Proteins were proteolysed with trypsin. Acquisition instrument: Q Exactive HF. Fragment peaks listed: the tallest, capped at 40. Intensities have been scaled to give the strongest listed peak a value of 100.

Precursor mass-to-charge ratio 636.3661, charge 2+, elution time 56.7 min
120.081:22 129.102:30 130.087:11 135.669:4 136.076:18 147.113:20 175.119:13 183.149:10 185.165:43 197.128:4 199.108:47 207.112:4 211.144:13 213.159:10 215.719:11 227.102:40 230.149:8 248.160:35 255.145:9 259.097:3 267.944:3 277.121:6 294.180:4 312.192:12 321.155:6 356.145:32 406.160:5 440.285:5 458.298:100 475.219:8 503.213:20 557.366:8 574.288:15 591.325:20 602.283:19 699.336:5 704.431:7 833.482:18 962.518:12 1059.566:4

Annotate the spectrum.
147.113 [y1], 248.160 [y2], 458.298 [y4], 557.366 [y5], 704.431 [y6], 833.482 [y7], 962.518 [y8], 1059.566 [y9], 213.159 [b2], 129.102 [y1-H2O], 130.087 [y1-NH3], 230.149 [y2-H2O], 440.285 [y4-H2O], 185.165 [a2], 183.149 [PI-CO internal], 197.128 [VP internal], 199.108 [PE-CO internal], 211.144 [PI internal], 227.102 [PE internal], 277.121 [EF internal], 294.180 [PIT-H2O internal], 312.192 [PIT internal], 356.145 [PEE internal], 406.160 [EEF internal], 503.213 [PEEF internal], 602.283 [PEEFV internal], 699.336 [PEEFVP internal], 120.081 [Imm-F]

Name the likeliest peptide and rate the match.
IVPEEFVPITK
Est. probability: 99%

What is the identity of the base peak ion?
The signal at m/z 458.298 is annotated y4: the last 4 residues (PITK), charge 1+.

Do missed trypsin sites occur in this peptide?
No, none.

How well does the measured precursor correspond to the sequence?
Since the calculated m/z is 636.3659, the error works out to +0.3 ppm.

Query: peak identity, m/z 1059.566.
What appears at m/z 1059.566 is y9, namely the last 9 residues (PEEFVPITK), charge 1+.